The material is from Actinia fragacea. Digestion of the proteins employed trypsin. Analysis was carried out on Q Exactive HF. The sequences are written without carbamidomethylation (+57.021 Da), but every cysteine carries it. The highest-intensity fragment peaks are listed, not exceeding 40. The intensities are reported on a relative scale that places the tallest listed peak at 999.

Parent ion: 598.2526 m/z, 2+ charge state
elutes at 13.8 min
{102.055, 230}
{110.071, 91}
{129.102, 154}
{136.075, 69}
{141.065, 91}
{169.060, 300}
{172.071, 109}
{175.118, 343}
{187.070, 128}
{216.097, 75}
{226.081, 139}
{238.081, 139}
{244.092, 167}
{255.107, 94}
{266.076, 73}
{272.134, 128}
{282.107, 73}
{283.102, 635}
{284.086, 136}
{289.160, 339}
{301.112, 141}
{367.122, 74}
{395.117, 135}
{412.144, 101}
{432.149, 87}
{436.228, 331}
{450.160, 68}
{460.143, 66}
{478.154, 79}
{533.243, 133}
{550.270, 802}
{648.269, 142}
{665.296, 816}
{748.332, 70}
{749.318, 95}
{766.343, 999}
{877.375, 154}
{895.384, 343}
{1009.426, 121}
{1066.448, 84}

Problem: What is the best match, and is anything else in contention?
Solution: EGNETDNFNR [99%]

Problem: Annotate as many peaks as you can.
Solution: 102.055: a1+, 169.060: b2-H2O+, 172.071: int GN, 175.118: y1+, 187.070: b2+, 216.097: int NE-CO, 226.081: int NE-H2O, 244.092: int NE, 272.134: y2-NH3+, 283.102: b3-H2O+, 284.086: b3-NH3+, 289.160: y2+, 301.112: b3+, 412.144: b4-H2O+, 436.228: y3+, 533.243: y4-NH3+, 550.270: y4+, 648.269: y5-NH3+, 665.296: y5+, 748.332: y6-H2O+, 749.318: y6-NH3+, 766.343: y6+, 877.375: y7-H2O+, 895.384: y7+, 1009.426: y8+, 1066.448: y9+